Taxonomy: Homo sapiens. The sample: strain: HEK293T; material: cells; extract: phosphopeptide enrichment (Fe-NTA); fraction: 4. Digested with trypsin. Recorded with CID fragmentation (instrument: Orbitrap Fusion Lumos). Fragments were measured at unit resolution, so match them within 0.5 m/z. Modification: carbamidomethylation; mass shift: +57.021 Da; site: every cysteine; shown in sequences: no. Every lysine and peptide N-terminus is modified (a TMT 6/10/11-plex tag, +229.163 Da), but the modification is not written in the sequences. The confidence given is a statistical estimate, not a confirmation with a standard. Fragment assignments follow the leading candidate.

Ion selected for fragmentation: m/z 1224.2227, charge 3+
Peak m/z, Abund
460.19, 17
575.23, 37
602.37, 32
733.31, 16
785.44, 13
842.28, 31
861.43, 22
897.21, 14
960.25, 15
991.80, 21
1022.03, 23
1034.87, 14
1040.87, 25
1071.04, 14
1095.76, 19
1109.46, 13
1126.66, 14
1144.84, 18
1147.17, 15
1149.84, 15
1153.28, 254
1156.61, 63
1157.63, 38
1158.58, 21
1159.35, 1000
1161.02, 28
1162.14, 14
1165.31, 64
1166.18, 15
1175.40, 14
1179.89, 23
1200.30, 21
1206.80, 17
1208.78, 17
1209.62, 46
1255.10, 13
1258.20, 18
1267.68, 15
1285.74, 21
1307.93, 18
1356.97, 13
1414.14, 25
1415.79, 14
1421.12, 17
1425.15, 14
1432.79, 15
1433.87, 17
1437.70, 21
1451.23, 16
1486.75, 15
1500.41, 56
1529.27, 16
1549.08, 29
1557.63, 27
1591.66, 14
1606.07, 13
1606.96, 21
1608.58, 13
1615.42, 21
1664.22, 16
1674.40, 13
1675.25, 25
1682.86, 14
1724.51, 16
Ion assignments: 602.37 is y3 | 861.43 is y5 | 1156.61 is y8 | 1285.74 is y9 | 1682.86 is y12 | 842.28 is y12++ | 575.23 is b3 | 1153.28 is y17-H2O++ | 1157.63 is y8 13C
First choice: DDDAYKT(ph)EDS(ph)DDIHFEPVVQMPEK, tentative, 50%; alternatively DDDAY(ph)KTEDS(ph)DDIHFEPVVQMPEK, tentative, 45%
These differ only in where the modification sits.
Measured neutral mass: 3669.646 Da